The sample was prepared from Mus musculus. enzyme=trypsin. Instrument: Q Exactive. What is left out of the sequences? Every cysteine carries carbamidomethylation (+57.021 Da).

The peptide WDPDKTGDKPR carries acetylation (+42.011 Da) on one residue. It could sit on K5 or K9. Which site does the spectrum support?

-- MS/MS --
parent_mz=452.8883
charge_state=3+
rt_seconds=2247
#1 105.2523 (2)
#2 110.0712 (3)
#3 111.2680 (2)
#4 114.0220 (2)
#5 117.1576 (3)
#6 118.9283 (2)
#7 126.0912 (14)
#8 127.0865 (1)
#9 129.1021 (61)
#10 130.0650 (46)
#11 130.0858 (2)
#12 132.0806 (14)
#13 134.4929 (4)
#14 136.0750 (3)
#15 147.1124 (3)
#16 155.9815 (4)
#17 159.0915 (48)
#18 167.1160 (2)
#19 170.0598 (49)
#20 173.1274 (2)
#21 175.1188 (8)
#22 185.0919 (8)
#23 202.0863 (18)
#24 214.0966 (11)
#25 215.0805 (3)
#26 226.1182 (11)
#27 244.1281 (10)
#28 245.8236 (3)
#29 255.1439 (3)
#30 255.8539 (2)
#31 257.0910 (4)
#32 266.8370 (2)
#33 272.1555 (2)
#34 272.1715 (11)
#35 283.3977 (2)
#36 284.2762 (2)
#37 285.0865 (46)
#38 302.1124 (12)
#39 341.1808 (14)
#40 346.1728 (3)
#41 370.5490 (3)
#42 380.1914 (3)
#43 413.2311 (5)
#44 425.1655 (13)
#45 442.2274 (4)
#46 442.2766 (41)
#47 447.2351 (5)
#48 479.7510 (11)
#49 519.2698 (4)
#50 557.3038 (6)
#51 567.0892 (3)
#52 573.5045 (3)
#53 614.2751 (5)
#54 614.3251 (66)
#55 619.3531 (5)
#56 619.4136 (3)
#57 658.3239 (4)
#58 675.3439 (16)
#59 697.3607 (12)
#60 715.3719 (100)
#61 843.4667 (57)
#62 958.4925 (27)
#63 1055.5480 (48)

Evidence: y3 at 442.2766, y5 at 614.3251 and y6 at 715.3719. Fits K9. Does not fit K5. The modification resides on K9; written in full, WDPDKTGDK[+42.0106]PR.

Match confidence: near certain, 99%
Fragment ions: y1 at 175.12; y2 at 272.17; y3 at 442.28; y4 at 557.30; y5 at 614.33; y6 at 715.37; y7 at 843.47; y8 at 958.49; y8^2 at 479.75; y9 at 1055.55; b2 at 302.11; y2-NH3 at 255.14; y6-H2O at 697.36; y7-H2O^2 at 413.23; y9-H2O^2 at 519.27; int DK at 244.13; int PDK at 341.18; int PDKT at 442.23; int PDKTGD at 614.28; imm K(ac)-NH3 at 126.09; imm W at 159.09